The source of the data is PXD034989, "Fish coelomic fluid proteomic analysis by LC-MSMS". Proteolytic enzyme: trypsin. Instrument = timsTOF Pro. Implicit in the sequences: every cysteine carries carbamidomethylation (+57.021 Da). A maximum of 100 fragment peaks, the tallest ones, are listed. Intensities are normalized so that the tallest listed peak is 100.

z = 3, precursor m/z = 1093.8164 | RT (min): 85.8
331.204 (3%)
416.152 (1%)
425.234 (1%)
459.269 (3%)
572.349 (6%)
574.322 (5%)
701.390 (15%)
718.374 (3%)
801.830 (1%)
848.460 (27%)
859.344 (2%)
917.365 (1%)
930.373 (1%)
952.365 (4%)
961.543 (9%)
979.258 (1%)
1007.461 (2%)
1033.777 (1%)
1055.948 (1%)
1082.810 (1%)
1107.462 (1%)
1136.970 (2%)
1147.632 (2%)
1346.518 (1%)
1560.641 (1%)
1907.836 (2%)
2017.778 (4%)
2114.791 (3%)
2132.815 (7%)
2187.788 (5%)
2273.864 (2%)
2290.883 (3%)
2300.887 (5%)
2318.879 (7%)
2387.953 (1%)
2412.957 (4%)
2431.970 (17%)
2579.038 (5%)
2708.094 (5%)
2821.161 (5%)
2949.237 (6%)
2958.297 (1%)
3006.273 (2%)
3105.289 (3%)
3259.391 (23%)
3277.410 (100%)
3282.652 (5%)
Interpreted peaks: 848.460 is y(7), 2431.970 is b(21), 701.390 is y(6), 961.543 is y(8), 2132.815 is b(19), 2318.879 is b(20), 2949.237 is b(25), 572.349 is y(5), 574.322 is y(9)++, 2821.161 is b(24), 2708.094 is b(23), 2579.038 is b(22), 2300.887 is b(20)-H2O, 2017.778 is b(18), 952.365 is b(17)++, 459.269 is y(4), 331.204 is y(3), 2114.791 is b(19)-H2O, 718.374 is b(6), 3105.289 is b(27), 2290.883 is a(20), 1907.836 is y(16), 1136.970 is y(19)++, 1147.632 is y(9), 1007.461 is b(9), 3006.273 is b(26), 859.344 is b(15)++, 801.830 is b(14)++, 2387.953 is y(20), 425.234 is b(4)-NH3
Ranking:
1. LKAEFESSDYSDDDDDANDWLFELQGVR: 99%
PTMs: none; Calculated mass: 3278.4164 Da; Mass error: +3.4 ppm; Explained intensity: 51%; Cleavages seen: 17 of 27; Measured neutral mass: 3278.427 Da; Residues whose order the peaks leave open: L1-E6, Y10-D12, D16-A17